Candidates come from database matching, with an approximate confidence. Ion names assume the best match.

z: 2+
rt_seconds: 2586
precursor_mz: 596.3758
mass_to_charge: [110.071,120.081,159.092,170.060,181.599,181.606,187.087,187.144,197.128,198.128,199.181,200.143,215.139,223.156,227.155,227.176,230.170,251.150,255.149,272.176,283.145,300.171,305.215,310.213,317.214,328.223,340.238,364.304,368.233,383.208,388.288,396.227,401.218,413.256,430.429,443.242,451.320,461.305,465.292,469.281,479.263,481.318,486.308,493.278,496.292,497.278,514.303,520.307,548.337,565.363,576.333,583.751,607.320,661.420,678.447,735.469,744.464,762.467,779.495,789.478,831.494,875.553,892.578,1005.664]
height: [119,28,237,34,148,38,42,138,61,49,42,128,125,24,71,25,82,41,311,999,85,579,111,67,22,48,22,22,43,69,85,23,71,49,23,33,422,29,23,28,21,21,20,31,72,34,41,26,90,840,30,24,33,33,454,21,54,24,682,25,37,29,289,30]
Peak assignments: 451.320 (y1 +K(+304.21)) | 565.363 (y2 +N) | 678.447 (y3 +L) | 779.495 (y4 +T) | 892.578 (y5 +I) | 1005.664 (y6 +L) | 300.171 (b2 +WL) | 413.256 (b3 +I) | 514.303 (b4 +T) | 548.337 (y2-NH3) | 661.420 (y3-NH3) | 762.467 (y4-NH3) | 875.553 (y5-NH3) | 496.292 (b4-H2O) | 272.176 (a2) | 486.308 (a4) | 187.144 (int(IT-CO)) | 197.128 (int(IT-H2O)) | 199.181 (int(LI-CO)) | 215.139 (int(IT)) | 227.176 (int(LI)) | 310.213 (int(LIT-H2O)) | 328.223 (int(LIT)) | 159.092 (immonium W) | 305.215 (whole tag)
Rank 1: WLITLNK(+304.21) (99%)
Chemical formula: C51[13C]7H95N11[15N]2O13; Calculated monoisotopic mass: 1190.7348 Da; Precursor error: +1.9 ppm; Matched intensity: 73%; Backbone bonds with an ion: 6 of 6; Source protein: Eukaryotic translation initiation factor 4E (Eif4e, P63073); Residues: 113-119; Measured neutral mass: 1190.737 Da; Order not fixed by the main ion series: none

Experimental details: Sampled organism(s): Mus musculus. The sample: multiplex: pooled TMTpro-16plex channels of mixed experimental conditions. Enzymatic digestion was performed using trypsin. Setup: Orbitrap Eclipse, HCD.